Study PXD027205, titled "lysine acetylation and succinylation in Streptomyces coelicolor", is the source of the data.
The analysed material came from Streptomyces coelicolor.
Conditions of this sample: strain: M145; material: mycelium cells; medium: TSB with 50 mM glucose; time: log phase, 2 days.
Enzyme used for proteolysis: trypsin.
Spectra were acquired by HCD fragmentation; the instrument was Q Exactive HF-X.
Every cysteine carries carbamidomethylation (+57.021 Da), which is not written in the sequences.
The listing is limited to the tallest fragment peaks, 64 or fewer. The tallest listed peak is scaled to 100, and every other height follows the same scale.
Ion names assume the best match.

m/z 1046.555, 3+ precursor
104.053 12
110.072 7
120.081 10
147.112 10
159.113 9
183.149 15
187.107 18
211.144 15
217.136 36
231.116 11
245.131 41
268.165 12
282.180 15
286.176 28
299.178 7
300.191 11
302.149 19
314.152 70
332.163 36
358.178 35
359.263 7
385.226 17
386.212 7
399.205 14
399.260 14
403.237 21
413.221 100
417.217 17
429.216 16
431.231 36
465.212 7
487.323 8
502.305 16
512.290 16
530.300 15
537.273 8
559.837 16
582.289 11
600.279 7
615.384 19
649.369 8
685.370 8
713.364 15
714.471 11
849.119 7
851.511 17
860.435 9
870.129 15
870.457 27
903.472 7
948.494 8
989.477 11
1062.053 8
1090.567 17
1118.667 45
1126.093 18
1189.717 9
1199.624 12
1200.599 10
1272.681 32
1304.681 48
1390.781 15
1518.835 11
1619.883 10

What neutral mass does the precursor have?
3136.643 Da, from (m/z − 1.00728) × 3.

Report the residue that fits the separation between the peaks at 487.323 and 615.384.
The observed gap, 128.061, agrees with the residue mass of glutamine (Q), 128.059.

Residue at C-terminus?
That is lysine (K).

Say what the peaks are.
147.112  y1 +K
359.263  y3 +LV
487.323  y4 +Q
615.384  y5 +Q
851.511  y7 +HV
1118.667  y9 +PK(ac)
559.837  y9(2+)
1390.781  y13
1518.835  y15 +GA
1619.883  y16 +T
948.494  y18(2+) +FE
1090.567  y22(2+)
1126.093  y23(2+) +A
1304.681  y26(2+) +PLM(ox)
245.131  b2 +ML
332.163  b3 +S
431.231  b4 +V
530.300  b5 +V
1272.681  y26-CH4SO(2+)
314.152  b3-H2O
413.221  b4-H2O
512.290  b5-H2O
217.136  a2
403.237  a4
502.305  a5
159.113  int(SV-CO)
183.149  int(PL-CO)
187.107  int(SV)
211.144  int(PL)
268.165  int(PK(ac))
282.180  int(LSV-H2O)
286.176  int(SVV)
300.191  int(LSV)
358.178  int(PLM(ox))
399.260  int(LSVV)
429.216  int(PLM(ox)A)
104.053  imm. M
110.072  imm. H
120.081  imm. F

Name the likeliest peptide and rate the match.
MLSVVPLM(ox)AGGGLFETGAGGSAPK(ac)HVQQLVK
Match probability: 99%

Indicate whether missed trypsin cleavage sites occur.
No, none.

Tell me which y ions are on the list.
y1, y3, y4, y5, y7, y9, y13, y15, y16, y18, y22, y23 and y26.